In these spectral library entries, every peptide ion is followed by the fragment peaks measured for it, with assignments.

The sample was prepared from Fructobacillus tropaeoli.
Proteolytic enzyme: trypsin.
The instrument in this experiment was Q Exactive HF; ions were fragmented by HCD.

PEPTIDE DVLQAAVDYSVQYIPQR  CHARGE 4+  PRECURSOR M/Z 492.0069
• 55.055   8
• 56.050   3
• 60.045   5 [imm S]
• 69.071   5
• 70.066   16 [imm P]
• 72.081   100 [imm V]
• 74.061   3
• 84.045   22 [imm Q-NH3]
• 84.082   2
• 86.060   2
• 86.097   89 [imm L/I]
• 88.040   5 [a1]
• 91.055   3
• 101.071   22 [imm Q]
• 102.056   3
• 117.103   2
• 119.049   3
• 120.081   9
• 127.086   3
• 129.066   2
• 129.103   2
• 131.118   3
• 136.076   72 [imm Y]
• 142.086   3
• 143.118   4 [AV-CO internal]
• 159.076   3
• 159.113   4
• 169.097   3
• 171.113   3 [AV internal]
• 175.119   24 [y1]
• 187.108   40 [a2]
• 200.103   2 [QA internal]
• 200.619   3 [y3^2+]
• 215.103   19 [b2]
• 226.118   5 [PQ internal]
• 228.135   7 [VQ internal]
• 242.150   12 [LQ internal]
• 251.102   10 [YS internal]
• 279.097   4 [DY internal]
• 286.145   4
• 292.128   2 [QY internal]
• 303.177   4 [y2]
• 303.735   10
• 313.189   3 [LQA internal]
• 315.166   5 [SVQ internal]
• 328.186   6 [b3]
• 332.159   2
• 345.212   2
• 348.119   8 [DYS-H2O internal]
• 357.176   3 [AAVD internal]
• 366.130   4 [DYS internal]
• 383.205   9 [y3-NH3]
• 400.169   3
• 400.230   95 [y3]
• 416.260   2
• 447.187   4
• 456.245   4 [b4]
• 499.286   2 [a5]
• 513.316   8 [y4]
• 527.281   9 [b5]
• 598.318   6 [b6]
• 676.377   10 [y5]
• 714.083   3
• 804.432   2 [y6]
Confidence: near certain, 99%

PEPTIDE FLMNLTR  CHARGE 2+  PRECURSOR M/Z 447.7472
• 55.055   5
• 56.050   5
• 60.045   5
• 69.071   4
• 70.066   15
• 72.081   39
• 73.047   4
• 74.061   8 [imm T]
• 84.045   5
• 84.081   9
• 85.102   2
• 86.097   100 [imm L/I]
• 88.040   9
• 91.058   6
• 101.071   3
• 102.055   2
• 104.053   7 [imm M]
• 105.066   4
• 110.072   3
• 120.081   97 [imm F]
• 129.102   10
• 130.050   5
• 130.086   8
• 136.076   4
• 147.077   6
• 147.113   12
• 149.023   16
• 149.045   2
• 167.034   2
• 167.056   4
• 169.133   3
• 175.119   9 [y1]
• 185.165   12
• 187.144   4 [LT-CO internal]
• 201.123   2
• 211.144   2
• 213.160   6
• 215.139   3 [LT internal]
• 217.137   3
• 223.065   3
• 225.042   2
• 233.165   53 [a2]
• 246.091   5 [MN internal]
• 246.181   8
• 259.140   3 [y2-NH3]
• 261.159   13 [b2]
• 276.168   5 [y2]
• 284.161   2
• 303.734   4
• 312.155   3
• 343.016   2
• 359.027   7
• 359.119   2
• 359.174   2 [LMN internal]
• 359.262   2
• 361.026   16
• 372.223   2 [y3-NH3]
• 383.228   2
• 389.249   4 [y3]
• 460.311   2
• 486.266   3 [y4-NH3]
• 503.293   17 [y4]
• 634.333   43 [y5]
• 747.418   5 [y6]
Confidence: near certain, 99%